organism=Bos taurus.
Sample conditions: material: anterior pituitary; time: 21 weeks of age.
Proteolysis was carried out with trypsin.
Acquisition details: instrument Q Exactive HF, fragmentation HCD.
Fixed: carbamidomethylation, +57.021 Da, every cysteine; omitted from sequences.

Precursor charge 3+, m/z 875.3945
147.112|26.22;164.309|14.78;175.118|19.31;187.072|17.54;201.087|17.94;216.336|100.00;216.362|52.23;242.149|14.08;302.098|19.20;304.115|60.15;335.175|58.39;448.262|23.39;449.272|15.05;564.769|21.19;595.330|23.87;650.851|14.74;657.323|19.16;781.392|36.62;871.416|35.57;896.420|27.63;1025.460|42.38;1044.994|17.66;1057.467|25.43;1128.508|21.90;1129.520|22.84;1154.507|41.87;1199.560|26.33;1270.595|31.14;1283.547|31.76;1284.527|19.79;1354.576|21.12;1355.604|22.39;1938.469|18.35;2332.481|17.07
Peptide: LREEEVDADAAAAEEEDGEFLGMK (prob. 0.99)
Chemical formula: C109H170N28O45S | Calculated monoisotopic mass: 2623.1596 Da | Error: +0.8 ppm | Bond coverage: 15 of 23 | Neutral mass: 2623.162 Da | Order not fixed by the main ion series: L1-E5, V6-D7, A8-D9, G18-E19, G22-M23
Fragment ions:
147.112|26.22 (y1+);164.309|14.78 (unknown);175.118|19.31 (unknown);187.072|17.54 (int DA);201.087|17.94 (int AE);216.336|100.00 (unknown);216.362|52.23 (unknown);242.149|14.08 (unknown);302.098|19.20 (int DAD);304.115|60.15 (unknown);335.175|58.39 (y3+);448.262|23.39 (y4+);449.272|15.05 (unknown);564.769|21.19 (b10++);595.330|23.87 (y5+);650.851|14.74 (unknown);657.323|19.16 (b5+);781.392|36.62 (y7+);871.416|35.57 (b7+);896.420|27.63 (y8+);1025.460|42.38 (y9+);1044.994|17.66 (unknown);1057.467|25.43 (b9+);1128.508|21.90 (b10+);1129.520|22.84 (b10+ iso1);1154.507|41.87 (y10+);1199.560|26.33 (b11+);1270.595|31.14 (b12+);1283.547|31.76 (y11+);1284.527|19.79 (unknown);1354.576|21.12 (y12+);1355.604|22.39 (unknown);1938.469|18.35 (unknown);2332.481|17.07 (unknown)